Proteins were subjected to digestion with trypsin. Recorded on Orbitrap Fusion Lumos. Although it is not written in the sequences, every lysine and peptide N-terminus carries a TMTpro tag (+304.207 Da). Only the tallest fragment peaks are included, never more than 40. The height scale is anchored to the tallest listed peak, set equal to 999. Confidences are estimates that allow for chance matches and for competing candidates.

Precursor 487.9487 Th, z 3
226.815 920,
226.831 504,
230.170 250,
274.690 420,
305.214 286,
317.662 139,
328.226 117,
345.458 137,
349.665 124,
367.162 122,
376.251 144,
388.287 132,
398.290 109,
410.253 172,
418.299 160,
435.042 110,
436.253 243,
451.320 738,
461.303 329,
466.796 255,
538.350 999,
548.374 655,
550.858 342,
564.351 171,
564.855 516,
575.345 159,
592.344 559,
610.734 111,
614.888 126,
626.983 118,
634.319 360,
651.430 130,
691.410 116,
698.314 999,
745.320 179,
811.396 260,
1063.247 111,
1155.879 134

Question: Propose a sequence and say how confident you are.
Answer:
* MM[Oxidation]DLISK	strong
* M[Oxidation]MDLISK	very weak

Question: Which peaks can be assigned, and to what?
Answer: 451.320 (y1+), 538.350 (y2+), 651.430 (y3+), 436.253 (b1+), 698.314 (b3+), 811.396 (b4+), 634.319 (b3-CH4SO+), 305.214 (intact tag)

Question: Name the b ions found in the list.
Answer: b1, b3 and b4.

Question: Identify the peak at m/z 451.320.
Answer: m/z: 451.320 | Ion: y1+ | Description: the last residue (K), charge 1+

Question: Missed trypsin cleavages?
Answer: No, none.